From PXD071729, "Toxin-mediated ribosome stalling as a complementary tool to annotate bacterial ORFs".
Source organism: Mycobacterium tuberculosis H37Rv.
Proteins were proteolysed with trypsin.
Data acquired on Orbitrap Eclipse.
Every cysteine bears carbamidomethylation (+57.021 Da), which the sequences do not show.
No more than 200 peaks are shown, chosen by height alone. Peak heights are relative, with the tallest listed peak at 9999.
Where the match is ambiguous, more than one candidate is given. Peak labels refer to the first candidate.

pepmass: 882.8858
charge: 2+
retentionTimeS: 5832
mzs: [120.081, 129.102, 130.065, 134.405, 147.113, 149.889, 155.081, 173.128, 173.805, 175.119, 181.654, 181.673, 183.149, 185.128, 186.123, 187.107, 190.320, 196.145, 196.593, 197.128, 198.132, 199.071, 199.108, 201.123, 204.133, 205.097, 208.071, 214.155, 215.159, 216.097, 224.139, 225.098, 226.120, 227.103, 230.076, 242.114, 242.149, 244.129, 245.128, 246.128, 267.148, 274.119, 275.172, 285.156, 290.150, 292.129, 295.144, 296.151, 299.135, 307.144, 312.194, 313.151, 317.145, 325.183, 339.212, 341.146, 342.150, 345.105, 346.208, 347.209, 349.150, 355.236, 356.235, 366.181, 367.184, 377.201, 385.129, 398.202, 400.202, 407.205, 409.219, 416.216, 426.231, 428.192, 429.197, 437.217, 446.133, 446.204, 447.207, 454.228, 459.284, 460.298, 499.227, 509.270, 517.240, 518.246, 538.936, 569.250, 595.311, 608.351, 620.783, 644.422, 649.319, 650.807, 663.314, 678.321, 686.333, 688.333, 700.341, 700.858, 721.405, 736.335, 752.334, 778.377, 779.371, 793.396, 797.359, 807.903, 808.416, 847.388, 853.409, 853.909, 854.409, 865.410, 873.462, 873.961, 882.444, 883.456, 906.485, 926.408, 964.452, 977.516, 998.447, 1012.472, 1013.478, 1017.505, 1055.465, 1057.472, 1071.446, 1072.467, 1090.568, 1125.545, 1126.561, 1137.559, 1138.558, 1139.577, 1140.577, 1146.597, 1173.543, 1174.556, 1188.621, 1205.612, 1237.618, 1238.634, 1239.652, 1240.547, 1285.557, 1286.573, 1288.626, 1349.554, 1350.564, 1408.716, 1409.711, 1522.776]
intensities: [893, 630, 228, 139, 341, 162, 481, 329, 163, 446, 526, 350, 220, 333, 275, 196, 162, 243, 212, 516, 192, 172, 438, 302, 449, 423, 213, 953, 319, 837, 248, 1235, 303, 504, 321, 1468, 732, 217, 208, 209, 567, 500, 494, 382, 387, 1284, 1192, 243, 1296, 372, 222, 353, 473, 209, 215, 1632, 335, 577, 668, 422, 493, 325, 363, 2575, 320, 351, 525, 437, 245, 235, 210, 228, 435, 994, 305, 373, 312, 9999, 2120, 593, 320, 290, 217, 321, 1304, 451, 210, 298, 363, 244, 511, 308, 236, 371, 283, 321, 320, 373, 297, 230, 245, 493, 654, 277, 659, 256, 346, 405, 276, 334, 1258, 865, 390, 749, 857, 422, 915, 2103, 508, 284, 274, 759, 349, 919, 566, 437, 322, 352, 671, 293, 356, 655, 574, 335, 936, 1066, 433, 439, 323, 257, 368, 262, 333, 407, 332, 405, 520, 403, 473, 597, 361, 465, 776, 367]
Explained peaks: {"120.081": "immonium F", "129.102": "y1-H2O", "147.113": "y1", "199.071": "b2-NH3", "216.097": "b2", "299.135": "b3-H2O", "317.145": "b3", "377.201": "y3", "398.202": "b4-H2O", "416.216": "b4", "688.333": "y6-CH4SO", "752.334": "y6", "1071.446": "y9", "1285.557": "y11-CH4SO", "1349.554": "y11", "1350.564": "y11 iso1"}
Interpretation: SQTVFMGDFPMM(ox)TEK (weak, 45%); or SQTVFMGDFPM(ox)MTEK (very weak, 25%); or SQTVFM(ox)GDFPMMTEK (very weak, 15%)
Protein: DNA-directed RNA polymerase subunit beta (rpoB, P9WGY9); Residues: 149-163; Species: Mycobacterium tuberculosis; Observed mass: 1763.757 Da
Likely also present: NDDMYLFSPYDVER/2 at m/z 882.38, with y1 175.119, b2 230.076, b3 345.105, y6 778.377, y8 1012.472, y10 1288.626